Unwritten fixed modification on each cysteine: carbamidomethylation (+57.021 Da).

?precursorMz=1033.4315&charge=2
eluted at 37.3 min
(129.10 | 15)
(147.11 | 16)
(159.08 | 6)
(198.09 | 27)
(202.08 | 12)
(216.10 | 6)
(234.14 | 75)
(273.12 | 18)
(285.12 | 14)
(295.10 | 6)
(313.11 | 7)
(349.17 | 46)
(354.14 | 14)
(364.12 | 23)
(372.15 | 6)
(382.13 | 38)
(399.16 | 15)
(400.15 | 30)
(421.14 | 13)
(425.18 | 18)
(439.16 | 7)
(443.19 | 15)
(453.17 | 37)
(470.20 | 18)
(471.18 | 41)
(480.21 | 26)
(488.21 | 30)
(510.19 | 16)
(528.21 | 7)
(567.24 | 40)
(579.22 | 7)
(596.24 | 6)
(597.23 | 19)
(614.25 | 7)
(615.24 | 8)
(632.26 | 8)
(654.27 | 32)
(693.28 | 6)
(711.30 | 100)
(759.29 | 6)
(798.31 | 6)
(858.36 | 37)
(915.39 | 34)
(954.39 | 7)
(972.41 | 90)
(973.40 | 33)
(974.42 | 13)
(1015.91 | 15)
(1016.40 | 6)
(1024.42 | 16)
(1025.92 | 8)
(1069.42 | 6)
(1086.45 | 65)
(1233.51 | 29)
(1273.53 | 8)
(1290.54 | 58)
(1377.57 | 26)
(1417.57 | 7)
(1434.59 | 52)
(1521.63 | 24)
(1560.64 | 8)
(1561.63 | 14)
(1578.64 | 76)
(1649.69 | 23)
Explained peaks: 147.11 = y1; 234.14 = y2; 349.17 = y3; 480.21 = y4; 567.24 = y5; 654.27 = y6; 711.30 = y7; 858.36 = y8; 915.39 = y9; 972.41 = y10; 1086.45 = y11; 1233.51 = y12; 1290.54 = y13; 1377.57 = y14; 1434.59 = y15; 1521.63 = y16; 1578.64 = y17; 1649.69 = y18; 216.10 = b3; 488.21 = b6; 632.26 = b8; 129.10 = y1-H2O; 693.28 = y7-H2O; 1069.42 = y11-NH3; 1273.53 = y13-NH3; 1417.57 = y15-NH3; 1560.64 = y17-H2O; 1561.63 = y17-NH3; 198.09 = b3-H2O; 285.12 = b4-H2O; 399.16 = b5-H2O; 400.15 = b5-NH3; 470.20 = b6-H2O; 471.18 = b6-NH3; 528.21 = b7-NH3; 614.25 = b8-H2O; 615.24 = b8-NH3; 759.29 = b10-NH3; 1024.42 = precursor-H2O++; 159.08 = int(SA); 202.08 = int(SN); 273.12 = int(ASN); 421.14 = int(SSMD)
Possible identities:
* GSASNAGSGSGFNGGFGSSMDSK	99%
Formula: C82H124N26O35S | Theoretical neutral mass: 2064.8443 Da | Precursor mass error: +2.0 ppm | Intensity explained: 80% | Taxon: Homo sapiens | Residues whose order the peaks leave open: G1-A3, S4-N5

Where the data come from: The sample is from Homo sapiens. The spectra were recorded with HCD fragmentation.